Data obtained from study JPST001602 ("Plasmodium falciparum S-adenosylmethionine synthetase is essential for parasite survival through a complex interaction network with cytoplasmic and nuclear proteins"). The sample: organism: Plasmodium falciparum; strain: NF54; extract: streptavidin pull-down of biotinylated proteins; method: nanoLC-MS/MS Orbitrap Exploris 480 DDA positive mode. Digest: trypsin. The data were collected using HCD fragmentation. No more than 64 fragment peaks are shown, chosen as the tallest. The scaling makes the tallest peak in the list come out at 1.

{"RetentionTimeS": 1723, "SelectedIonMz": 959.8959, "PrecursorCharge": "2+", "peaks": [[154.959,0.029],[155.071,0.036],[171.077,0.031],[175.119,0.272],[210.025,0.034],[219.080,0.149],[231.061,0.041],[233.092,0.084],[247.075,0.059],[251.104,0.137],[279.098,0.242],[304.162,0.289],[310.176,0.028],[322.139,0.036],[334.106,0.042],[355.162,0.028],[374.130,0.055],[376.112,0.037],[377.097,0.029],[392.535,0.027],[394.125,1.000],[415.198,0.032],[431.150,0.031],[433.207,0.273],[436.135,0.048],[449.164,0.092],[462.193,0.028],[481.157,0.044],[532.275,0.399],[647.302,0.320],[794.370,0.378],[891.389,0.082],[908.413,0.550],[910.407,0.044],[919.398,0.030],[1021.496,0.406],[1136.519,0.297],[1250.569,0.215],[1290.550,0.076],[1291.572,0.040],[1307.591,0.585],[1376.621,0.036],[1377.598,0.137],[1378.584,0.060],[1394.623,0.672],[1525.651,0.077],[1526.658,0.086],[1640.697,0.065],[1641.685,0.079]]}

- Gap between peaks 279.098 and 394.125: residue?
  The spacing of 115.027 matches aspartate (D), whose residue mass is 115.027.

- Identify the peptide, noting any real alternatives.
  * YDDMSGNDLNFDVEER 99%

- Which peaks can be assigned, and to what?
  b3+ at 394.125 | y12+ at 1394.623 | y11+ at 1307.591 | y7+ at 908.413 | y8+ at 1021.496 | y4+ at 532.275 | y6+ at 794.370 | y5+ at 647.302 | y9+ at 1136.519 | y2+ at 304.162 | y3+ at 433.207 | y1+ at 175.119 | b2+ at 279.098 | y10+ at 1250.569 | internal MS at 219.080 | a2+ at 251.104 | y12-NH3+ at 1377.598 | y13+ isotope at 1526.658 | y7-NH3+ at 891.389 | y13+ at 1525.651 | y14+ at 1640.697 | internal DM at 247.075 | internal SGND at 374.130 | internal DMS at 334.106 | internal DD at 231.061 | b3-H2O+ at 376.112 | y12-H2O+ at 1376.621 | y3-H2O+ at 415.198

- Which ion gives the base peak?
  m/z 394.125 represents b3+, namely the first 3 residues (YDD), charge 1+.

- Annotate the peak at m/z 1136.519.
  m/z 1136.519 = y9+; the last 9 residues (DLNFDVEER), charge 1+.

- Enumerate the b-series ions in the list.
  b2 and b3.